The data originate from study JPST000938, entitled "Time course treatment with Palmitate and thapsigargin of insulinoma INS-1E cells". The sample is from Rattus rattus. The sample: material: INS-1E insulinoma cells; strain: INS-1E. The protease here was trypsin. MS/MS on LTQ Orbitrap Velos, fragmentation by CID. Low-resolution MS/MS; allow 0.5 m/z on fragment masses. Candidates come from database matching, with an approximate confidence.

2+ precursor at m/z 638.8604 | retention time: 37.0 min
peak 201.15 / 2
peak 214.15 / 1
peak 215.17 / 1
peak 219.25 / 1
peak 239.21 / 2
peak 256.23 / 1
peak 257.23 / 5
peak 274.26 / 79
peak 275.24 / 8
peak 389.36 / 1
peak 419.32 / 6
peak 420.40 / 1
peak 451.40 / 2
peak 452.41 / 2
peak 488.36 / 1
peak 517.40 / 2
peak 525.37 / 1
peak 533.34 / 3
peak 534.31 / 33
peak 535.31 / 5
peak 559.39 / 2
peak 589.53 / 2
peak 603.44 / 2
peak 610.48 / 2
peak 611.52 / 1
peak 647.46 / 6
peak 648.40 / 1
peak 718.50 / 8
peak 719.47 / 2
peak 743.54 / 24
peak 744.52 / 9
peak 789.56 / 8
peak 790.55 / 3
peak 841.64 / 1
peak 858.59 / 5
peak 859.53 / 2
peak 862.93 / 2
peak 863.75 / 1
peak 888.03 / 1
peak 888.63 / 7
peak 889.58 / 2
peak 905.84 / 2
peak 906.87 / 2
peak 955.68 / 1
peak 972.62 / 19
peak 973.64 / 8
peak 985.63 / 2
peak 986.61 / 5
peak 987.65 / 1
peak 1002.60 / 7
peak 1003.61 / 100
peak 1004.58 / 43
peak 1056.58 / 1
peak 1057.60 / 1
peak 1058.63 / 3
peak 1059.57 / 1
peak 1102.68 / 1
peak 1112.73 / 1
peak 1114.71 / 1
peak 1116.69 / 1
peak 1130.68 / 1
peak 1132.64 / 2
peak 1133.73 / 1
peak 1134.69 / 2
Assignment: (+304.21)-NDLAAVDVR
Certainty: 99%
Calculated mass: 1275.7090 Da; Explained intensity: 79%; Measured neutral mass: 1275.706 Da; Order not fixed by the main ion series: V8-R9
Peaks accounted for: y2-NH3 257.23, y2 274.26, b1 419.32, b1 isotope 420.40, b2 534.31, b2 isotope 535.31, y5 559.39, b3 647.46, b3 isotope 648.40, b4 718.50, b4 isotope 719.47, y7 743.54, y7 isotope 744.52, b5 789.56, b5 isotope 790.55, y8 858.59, y8 isotope 859.53, b6 888.63, b6 isotope 889.58, b7-H2O 985.63, b7-NH3 986.61, b7-NH3 isotope 987.65, b7 1003.61, b7 isotope 1004.58